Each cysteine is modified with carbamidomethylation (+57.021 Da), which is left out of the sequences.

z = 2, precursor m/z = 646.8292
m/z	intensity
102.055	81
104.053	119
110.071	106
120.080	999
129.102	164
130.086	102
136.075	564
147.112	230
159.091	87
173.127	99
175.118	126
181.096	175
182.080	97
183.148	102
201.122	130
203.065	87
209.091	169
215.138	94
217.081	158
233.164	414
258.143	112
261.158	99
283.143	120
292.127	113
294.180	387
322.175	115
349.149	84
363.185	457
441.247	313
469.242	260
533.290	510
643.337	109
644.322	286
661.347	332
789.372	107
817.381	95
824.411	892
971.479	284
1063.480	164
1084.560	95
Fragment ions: 147.11 -> y1 +K, 363.19 -> y3 +SE, 533.29 -> y5 +GI, 661.35 -> y6 +Q, 824.41 -> y7 +Y, 971.48 -> y8 +F, 1084.56 -> y9 +L, 209.09 -> b2 +(-17.03)-QP, 322.18 -> b3 +L, 469.24 -> b4 +F, 817.38 -> b7 +YQG, 129.10 -> y1-H2O, 130.09 -> y1-NH3, 258.14 -> y2-H2O, 643.34 -> y6-H2O, 644.32 -> y6-NH3, 181.10 -> a2, 294.18 -> a3, 441.25 -> a4, 173.13 -> int IS-CO, 201.12 -> int IS, 217.08 -> int SE, 233.16 -> int LF-CO, 261.16 -> int LF, 292.13 -> int YQ, 349.15 -> int YQG, 102.06 -> immonium E, 120.08 -> immonium F, 136.08 -> immonium Y
Sequence: (-17.03)-QPLFYQGISEK (very high, 99%)
Modified residues: cyclisation to pyroglutamate on the N-terminus; Formula: C61H89N13O18; Mass error: -0.8 ppm; Intensity explained: 87%; Protein: Tauropine dehydrogenase-like isoform X2 (LOC116298751, A0A6P8ID20); Position in protein: 236-246; Stretches of unproven order: Q1-P2, S9-E10

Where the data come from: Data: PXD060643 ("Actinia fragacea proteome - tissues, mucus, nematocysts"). organism=Actinia fragacea. The sample: extract: SDT buffer protein extract, trypsin digest. The digest was prepared with trypsin. Fragmentation: HCD; instrument: Q Exactive HF.